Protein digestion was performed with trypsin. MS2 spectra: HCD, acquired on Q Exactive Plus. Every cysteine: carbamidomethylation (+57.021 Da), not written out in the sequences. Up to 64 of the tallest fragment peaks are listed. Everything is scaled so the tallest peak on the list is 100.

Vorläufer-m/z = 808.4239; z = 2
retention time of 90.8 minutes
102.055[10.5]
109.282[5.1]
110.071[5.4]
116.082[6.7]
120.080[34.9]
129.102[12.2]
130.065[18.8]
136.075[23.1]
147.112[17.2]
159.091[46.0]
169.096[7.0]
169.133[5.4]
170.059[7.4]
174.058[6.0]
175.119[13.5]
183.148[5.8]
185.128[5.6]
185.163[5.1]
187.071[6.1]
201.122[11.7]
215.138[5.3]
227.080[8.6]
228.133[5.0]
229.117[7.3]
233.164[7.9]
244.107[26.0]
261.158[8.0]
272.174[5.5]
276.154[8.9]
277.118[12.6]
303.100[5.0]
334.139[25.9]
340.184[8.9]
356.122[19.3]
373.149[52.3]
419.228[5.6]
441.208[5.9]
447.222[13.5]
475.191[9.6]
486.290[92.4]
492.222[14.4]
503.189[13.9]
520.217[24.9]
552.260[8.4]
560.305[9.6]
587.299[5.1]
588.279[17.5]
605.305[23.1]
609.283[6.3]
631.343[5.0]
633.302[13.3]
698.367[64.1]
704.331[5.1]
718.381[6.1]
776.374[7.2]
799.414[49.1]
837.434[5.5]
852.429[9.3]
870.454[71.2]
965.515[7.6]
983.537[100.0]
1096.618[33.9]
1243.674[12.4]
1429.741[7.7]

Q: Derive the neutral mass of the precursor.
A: Take the m/z, subtract 1.00728, multiply what remains by 2, and you get 1614.833 Da.

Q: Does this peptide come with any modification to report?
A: No.

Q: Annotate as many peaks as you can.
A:
mz,ion
102.055,immonium E
120.080,immonium F
129.102,y1-H2O
147.112,y1
159.091,immonium W
185.128,int(LA)
187.071,int(GE)
233.164,int(FI-CO)
244.107,b2
261.158,int(FI)
276.154,y2
277.118,int(EF)
334.139,int(GEF)
340.184,int(PLE)
373.149,b3
447.222,int(GEFI)
486.290,y4
492.222,a4
520.217,b4
552.260,int(PDPLE)
605.305,a5
633.302,b5
698.367,y6
799.414,y7
870.454,y8
983.537,y9
1096.618,y10
1429.741,y13

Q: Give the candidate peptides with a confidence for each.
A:
#1 WGEFILATPDPLEK [0.99]

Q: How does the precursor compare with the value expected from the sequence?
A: The calculated m/z comes out at 808.4220, for an error of +2.4 ppm.

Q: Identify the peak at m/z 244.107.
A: Assignment for m/z 244.107: b2, i.e. the first 2 residues (WG), charge 1+.

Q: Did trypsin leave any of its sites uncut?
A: None were missed.

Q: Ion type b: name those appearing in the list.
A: b2, b3, b4 and b5.